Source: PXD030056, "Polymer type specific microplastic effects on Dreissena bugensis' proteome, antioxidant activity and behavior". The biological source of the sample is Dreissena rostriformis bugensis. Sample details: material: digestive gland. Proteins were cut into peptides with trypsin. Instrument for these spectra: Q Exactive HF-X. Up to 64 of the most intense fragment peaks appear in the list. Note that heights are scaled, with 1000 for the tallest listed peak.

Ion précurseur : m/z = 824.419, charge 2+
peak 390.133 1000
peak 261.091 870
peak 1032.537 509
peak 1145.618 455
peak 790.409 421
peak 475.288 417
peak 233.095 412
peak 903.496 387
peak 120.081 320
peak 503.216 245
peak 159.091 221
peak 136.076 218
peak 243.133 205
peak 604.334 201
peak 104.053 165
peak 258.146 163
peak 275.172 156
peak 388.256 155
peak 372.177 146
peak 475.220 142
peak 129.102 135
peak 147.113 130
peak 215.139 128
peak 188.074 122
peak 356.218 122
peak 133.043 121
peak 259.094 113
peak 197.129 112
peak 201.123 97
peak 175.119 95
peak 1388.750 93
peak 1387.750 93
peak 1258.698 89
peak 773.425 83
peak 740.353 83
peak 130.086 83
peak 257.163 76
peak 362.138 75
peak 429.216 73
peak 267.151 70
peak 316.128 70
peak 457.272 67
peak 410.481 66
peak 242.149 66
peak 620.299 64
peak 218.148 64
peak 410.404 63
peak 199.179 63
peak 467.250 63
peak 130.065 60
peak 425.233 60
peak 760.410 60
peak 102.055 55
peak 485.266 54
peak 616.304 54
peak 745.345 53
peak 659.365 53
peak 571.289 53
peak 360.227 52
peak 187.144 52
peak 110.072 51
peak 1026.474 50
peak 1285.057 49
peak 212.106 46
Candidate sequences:
- MEEILELWESLQK | 0.99
Molecular formula: C74H118N16O24S
Cleavages seen: 11 of 12
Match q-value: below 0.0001
Observed mass: 1646.823 Da
Residues the ladder does not order: M1-E2
Peak annotations: 102.055 (E immonium), 104.053 (M immonium), 129.102 (y(1)-H2O), 130.086 (y(1)-NH3), 147.113 (y(1)), 159.091 (W immonium), 201.123 (int SL), 215.139 (int EI-CO), 233.095 (a(2)), 242.149 (int LQ), 243.133 (int EI), 257.163 (y(2)-H2O), 258.146 (y(2)-NH3), 259.094 (int EE), 261.091 (b(2)), 275.172 (y(2)), 316.128 (int WE), 356.218 (int EIL), 362.138 (a(3)), 372.177 (int EEI), 388.256 (y(3)), 390.133 (b(3)), 429.216 (int ELW), 457.272 (y(4)-H2O), 475.220 (a(4)), 475.288 (y(4)), 503.216 (b(4)), 604.334 (y(5)), 616.304 (b(5)), 745.345 (b(6)), 790.409 (y(6)), 903.496 (y(7)), 1032.537 (y(8)), 1145.618 (y(9)), 1258.698 (y(10)), 1387.750 (y(11)), 1388.750 (y(11) isotope)